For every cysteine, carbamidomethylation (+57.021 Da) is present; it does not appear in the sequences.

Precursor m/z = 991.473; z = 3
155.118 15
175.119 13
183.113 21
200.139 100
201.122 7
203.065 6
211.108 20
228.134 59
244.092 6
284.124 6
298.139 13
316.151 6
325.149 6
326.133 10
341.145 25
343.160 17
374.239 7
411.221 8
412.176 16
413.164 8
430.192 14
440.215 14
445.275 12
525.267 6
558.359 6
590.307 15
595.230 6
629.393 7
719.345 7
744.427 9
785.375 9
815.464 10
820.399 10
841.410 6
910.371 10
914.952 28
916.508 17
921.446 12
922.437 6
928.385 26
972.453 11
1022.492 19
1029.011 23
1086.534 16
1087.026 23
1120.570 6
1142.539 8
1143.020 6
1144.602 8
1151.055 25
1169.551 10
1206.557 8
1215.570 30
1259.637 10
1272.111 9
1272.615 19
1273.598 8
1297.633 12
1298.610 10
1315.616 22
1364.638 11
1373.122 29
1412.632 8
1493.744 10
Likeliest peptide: NLDSLEEDLDFLRDQFTTTEVNMAR
Probability: 99%
Mods: none
Elemental formula: C126H198N34O47S
Calculated mass: 2971.3869 Da
Intensity explained: 74%
Protein: Prefoldin subunit 3 (VBP1, P61758)
Position in protein: 154-178
Neutral mass: 2971.397 Da
Assigned peaks:
175.119  y1
183.113  int(SL-H2O)
200.139  a2
201.122  int(SL)
203.065  int(DS)
211.108  b2-NH3
228.134  b2
244.092  int(DQ)
298.139  int(LDS-H2O)
316.151  int(LDS)
325.149  b3-H2O
326.133  b3-NH3
343.160  b3
412.176  b4-H2O
413.164  b4-NH3
430.192  b4
525.267  b5-H2O
590.307  y5
719.345  y6
820.399  y7
841.410  y14++
914.952  y15++
921.446  y8
972.453  y16++
1022.492  y9
1029.011  y17++
1086.534  y18++
1087.026  y18++ isotope
1142.539  y19-NH3++
1151.055  y19++
1169.551  y10
1206.557  y20-H2O++
1215.570  y20++
1272.111  y21++
1272.615  y21++ isotope
1297.633  y11
1298.610  b22++
1315.616  y22++
1364.638  y23-NH3++
1373.122  y23++
1412.632  y12

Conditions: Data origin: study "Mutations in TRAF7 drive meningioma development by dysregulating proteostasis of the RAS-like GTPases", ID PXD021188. Sample origin: Homo sapiens. Sample conditions: material: primary meningeal cells; extract: tryptic digest, total proteome. Proteins were proteolysed with trypsin. The instrument in this experiment was Q Exactive HF.